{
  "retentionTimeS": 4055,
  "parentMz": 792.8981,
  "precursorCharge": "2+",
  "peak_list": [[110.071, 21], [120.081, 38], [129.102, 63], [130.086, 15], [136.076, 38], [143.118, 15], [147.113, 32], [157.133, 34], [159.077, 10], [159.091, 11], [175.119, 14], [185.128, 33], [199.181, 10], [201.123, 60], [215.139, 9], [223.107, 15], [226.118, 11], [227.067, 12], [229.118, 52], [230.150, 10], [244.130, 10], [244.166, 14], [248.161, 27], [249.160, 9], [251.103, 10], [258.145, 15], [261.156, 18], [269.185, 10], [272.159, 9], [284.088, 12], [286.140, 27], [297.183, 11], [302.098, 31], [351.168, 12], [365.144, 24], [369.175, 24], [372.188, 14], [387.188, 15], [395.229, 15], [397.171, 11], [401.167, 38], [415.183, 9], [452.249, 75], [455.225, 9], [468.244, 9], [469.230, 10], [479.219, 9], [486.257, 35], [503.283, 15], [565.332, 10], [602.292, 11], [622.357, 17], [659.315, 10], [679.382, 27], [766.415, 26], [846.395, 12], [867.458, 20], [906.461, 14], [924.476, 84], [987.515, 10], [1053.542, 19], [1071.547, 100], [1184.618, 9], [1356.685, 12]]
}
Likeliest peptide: VEDGIFGTSGGIGFTK 98%
Mods: none | Error: -0.9 ppm | Bonds covered: 13 of 15 | Observed mass: 1583.782 Da
Explained peaks: {"147.11": "y(1)", "248.16": "y(2)", "395.23": "y(3)", "452.25": "y(4)", "565.33": "y(5)", "622.36": "y(6)", "679.38": "y(7)", "766.42": "y(8)", "867.46": "y(9)", "924.48": "y(10)", "1071.55": "y(11)", "1184.62": "y(12)", "1356.69": "y(14)", "229.12": "b(2)", "401.17": "b(4)", "129.10": "y(1)-H2O", "130.09": "y(1)-NH3", "230.15": "y(2)-H2O", "906.46": "y(10)-H2O", "1053.54": "y(11)-H2O", "201.12": "a(2)", "159.08": "internal-GT", "284.09": "internal-EDG-H2O", "286.14": "internal-DGI", "302.10": "internal-EDG", "415.18": "internal-EDGI", "120.08": "immonium F"}

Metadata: Proteolysis was carried out with trypsin. Mass spectrometer: Q Exactive. Fragmentation method: HCD.